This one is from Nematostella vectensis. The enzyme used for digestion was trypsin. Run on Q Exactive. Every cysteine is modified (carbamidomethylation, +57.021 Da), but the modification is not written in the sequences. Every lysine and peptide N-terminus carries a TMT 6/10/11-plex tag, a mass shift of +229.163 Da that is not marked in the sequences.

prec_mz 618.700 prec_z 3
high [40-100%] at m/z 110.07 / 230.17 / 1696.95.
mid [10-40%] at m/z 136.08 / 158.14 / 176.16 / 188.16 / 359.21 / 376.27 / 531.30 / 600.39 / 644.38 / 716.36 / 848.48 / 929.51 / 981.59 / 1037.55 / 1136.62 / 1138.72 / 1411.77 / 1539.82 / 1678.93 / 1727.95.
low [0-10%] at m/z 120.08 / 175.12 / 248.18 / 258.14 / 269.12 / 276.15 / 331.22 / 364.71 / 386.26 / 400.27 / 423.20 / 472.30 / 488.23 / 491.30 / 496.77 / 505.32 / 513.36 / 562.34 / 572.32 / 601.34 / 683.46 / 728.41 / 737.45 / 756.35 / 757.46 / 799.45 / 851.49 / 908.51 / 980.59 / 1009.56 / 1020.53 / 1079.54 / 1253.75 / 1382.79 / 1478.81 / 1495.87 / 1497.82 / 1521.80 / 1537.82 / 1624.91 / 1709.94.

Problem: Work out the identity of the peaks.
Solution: 376.27 y1 +K, 505.32 y2 +E, 1138.72 y5 +YKL, 1253.75 y6 +D, 1382.79 y7 +E, 1495.87 y8 +L, 359.21 b1 +E, 472.30 b2 +L, 601.34 b3 +E, 716.36 b4 +D, 1478.81 b8, 600.39 y3-H2O, 331.22 a1, 136.08 Imm-Y, 230.17 intact tag

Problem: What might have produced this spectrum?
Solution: ELEDYKLEK (high)

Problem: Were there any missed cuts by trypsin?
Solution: Cleavage did not occur after K6; the total is 1.